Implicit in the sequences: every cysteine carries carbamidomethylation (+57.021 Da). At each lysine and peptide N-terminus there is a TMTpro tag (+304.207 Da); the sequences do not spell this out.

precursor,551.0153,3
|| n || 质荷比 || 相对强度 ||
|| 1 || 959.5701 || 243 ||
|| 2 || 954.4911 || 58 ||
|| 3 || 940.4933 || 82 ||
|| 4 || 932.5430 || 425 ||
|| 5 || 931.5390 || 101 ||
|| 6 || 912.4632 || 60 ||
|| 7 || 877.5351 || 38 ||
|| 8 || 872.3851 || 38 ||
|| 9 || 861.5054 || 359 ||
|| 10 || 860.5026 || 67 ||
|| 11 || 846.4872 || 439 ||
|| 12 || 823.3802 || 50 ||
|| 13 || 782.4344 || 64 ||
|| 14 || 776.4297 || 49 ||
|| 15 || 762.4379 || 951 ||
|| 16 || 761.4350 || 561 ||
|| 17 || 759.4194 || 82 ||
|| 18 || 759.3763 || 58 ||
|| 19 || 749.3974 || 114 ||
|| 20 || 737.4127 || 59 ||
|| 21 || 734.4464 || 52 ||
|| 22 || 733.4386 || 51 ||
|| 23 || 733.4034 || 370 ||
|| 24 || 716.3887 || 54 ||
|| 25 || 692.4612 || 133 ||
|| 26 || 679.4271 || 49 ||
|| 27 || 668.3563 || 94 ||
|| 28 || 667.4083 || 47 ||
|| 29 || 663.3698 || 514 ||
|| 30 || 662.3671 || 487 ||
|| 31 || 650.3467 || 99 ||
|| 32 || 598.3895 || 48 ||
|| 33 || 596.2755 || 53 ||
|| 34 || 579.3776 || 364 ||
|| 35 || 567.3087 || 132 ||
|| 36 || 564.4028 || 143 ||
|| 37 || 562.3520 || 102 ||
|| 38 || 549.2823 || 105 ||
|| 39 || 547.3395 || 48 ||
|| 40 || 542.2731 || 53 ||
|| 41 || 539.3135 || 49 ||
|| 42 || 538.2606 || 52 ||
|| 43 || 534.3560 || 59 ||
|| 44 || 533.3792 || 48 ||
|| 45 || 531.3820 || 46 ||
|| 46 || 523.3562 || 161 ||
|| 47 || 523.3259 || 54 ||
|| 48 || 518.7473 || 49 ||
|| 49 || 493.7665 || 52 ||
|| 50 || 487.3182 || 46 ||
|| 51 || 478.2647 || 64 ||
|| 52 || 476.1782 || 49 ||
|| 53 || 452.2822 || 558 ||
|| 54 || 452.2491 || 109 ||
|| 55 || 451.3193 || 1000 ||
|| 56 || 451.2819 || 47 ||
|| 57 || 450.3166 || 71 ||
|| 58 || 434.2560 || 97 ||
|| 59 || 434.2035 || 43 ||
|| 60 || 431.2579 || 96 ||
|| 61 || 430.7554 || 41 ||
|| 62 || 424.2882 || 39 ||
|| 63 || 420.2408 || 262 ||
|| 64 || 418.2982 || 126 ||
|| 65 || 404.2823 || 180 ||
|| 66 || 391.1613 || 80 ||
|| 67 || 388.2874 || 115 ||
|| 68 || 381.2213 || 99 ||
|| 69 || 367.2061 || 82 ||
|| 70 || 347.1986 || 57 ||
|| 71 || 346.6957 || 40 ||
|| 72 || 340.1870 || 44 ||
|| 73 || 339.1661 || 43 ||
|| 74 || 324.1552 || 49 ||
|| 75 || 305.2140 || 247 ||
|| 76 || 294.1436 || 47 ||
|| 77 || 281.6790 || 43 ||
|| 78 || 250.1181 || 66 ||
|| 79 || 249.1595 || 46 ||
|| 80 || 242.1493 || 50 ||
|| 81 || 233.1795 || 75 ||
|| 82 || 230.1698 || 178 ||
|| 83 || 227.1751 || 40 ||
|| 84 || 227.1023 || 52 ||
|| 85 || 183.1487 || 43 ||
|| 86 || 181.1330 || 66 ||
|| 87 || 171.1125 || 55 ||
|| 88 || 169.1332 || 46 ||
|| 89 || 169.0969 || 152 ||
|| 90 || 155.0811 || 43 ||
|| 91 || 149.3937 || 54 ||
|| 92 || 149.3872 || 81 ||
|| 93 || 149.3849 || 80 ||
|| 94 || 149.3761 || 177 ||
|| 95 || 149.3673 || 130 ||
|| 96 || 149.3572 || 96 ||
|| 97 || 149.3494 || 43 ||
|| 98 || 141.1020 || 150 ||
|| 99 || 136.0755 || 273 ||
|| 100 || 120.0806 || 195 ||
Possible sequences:
1) ELDALLIQK (99%)
Mods: only the fixed ones; Chemical formula: C63[13C]14H133N13[15N]4O21; Precursor mass error: +1.7 ppm; Explained intensity: 27%; Protein's organism: Homo sapiens; Neutral mass: 1650.024 Da
Annotated peaks: 281.6790: y2-NH3^2 | 305.2140: intact tag | 434.2560: b1 | 451.3193: y1 | 547.3395: b2 | 562.3520: y2-NH3 | 579.3776: y2 | 662.3671: b3 | 692.4612: y3 | 733.4034: b4 | 846.4872: b5 | 959.5701: b6

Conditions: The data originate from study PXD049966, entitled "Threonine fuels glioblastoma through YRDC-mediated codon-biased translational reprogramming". The analysed material came from Homo sapiens. The protease used was trypsin. Measured on Orbitrap Fusion Lumos (HCD).